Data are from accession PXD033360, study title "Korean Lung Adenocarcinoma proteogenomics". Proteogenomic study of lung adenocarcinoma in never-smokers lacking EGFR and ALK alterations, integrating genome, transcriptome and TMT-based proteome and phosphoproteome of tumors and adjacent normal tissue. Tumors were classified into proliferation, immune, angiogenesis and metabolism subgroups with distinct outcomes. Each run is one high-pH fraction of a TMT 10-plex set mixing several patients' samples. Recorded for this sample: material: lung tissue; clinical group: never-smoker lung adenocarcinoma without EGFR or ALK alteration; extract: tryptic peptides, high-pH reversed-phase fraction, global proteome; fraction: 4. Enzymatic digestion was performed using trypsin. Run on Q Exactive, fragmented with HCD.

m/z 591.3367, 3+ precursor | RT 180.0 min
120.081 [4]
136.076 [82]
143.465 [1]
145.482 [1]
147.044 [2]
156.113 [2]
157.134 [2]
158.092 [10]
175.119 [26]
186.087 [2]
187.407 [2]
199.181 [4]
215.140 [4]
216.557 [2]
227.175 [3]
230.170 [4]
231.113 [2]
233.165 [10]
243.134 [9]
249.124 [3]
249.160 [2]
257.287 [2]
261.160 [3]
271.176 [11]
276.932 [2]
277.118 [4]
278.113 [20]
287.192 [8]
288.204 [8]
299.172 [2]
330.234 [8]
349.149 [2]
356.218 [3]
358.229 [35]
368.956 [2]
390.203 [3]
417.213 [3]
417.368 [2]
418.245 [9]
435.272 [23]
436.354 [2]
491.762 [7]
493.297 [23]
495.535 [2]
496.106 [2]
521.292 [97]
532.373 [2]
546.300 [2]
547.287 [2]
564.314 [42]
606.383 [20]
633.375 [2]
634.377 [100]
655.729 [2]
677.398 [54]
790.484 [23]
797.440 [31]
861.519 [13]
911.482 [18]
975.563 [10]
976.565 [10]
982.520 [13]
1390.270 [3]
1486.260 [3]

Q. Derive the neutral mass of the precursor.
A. 1770.988 Da, the result of (m/z minus 1.00728) times 3.

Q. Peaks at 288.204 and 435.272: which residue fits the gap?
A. Between the peaks lies a gap of 147.068, matching phenylalanine (F), for which the residue mass is 147.068.

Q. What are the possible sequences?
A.
1. (+229.16)-GAYIYNALIEFIR (prob. 0.99)

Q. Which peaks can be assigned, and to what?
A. y1+ 175.119; y2+ 288.204; y3+ 435.272; y4+ 564.314; y5+ 677.398; y6+ 790.484; y7+ 861.519; y8+ 975.563; b1+ 287.192; b2+ 358.229; b3+ 521.292; b4+ 634.377; b5+ 797.440; b6+ 911.482; b7+ 982.520; y1-NH3+ 158.092; y2-NH3+ 271.176; y3-NH3+ 418.245; y4-H2O+ 546.300; y4-NH3+ 547.287; a2+ 330.234; a3+ 493.297; a4+ 606.383; int. NA 186.087; int. LI-CO 199.181; int. IE-CO 215.140; int. LI 227.175; int. FI-CO 233.165; int. IE 243.134; int. EF-CO 249.124; int. FI 261.160; int. EF 277.118; int. YN 278.113; int. NAL 299.172; int. YNA 349.149; int. LIE 356.218; int. IEF 390.203; Imm-F 120.081; Imm-Y 136.076; whole tag 230.170; y8+ iso1 976.565

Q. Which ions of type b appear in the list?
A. b1, b2, b3, b4, b5, b6 and b7.

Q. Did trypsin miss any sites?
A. No missed cleavages.